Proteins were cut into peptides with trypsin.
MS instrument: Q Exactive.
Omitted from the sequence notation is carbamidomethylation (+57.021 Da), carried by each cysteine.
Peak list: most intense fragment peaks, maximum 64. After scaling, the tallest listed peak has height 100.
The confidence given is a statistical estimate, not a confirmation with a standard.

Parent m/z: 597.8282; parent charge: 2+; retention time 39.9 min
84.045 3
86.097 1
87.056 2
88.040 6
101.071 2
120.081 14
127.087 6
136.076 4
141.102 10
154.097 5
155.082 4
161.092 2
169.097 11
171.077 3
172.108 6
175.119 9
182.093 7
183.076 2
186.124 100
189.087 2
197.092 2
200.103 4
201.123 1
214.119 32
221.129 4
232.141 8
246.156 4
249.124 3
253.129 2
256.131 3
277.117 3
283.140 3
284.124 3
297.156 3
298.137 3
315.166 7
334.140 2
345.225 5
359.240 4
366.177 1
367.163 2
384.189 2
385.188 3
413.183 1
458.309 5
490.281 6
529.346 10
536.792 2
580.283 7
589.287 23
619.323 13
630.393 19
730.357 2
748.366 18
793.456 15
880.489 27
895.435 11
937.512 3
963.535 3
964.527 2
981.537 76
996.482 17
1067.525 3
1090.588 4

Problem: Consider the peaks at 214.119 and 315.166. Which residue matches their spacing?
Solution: It works out to 101.047, which fits threonine (T) (residue mass 101.048).

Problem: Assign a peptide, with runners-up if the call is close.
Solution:
1. NVTSYTALIGR [99%]

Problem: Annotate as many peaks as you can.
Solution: 175.12 y1, 232.14 y2, 345.23 y3, 458.31 y4, 529.35 y5, 630.39 y6, 793.46 y7, 880.49 y8, 981.54 y9, 214.12 b2, 315.17 b3, 197.09 b2-NH3, 297.16 b3-H2O, 298.14 b3-NH3, 384.19 b4-H2O, 87.06 a1, 186.12 a2, 161.09 internal TS-CO, 171.08 internal TS-H2O, 189.09 internal TS, 201.12 internal VT, 86.10 imm L/I, 136.08 imm Y
Probably mixed in: QATFEEMIAR, charge 2, m/z 598.29; its peaks: 200.10 b2, 246.16 y2, 359.24 y3, 490.28 y4, 619.32 y5, 748.37 y6, 895.44 y7, 996.48 y8, 1067.53 y9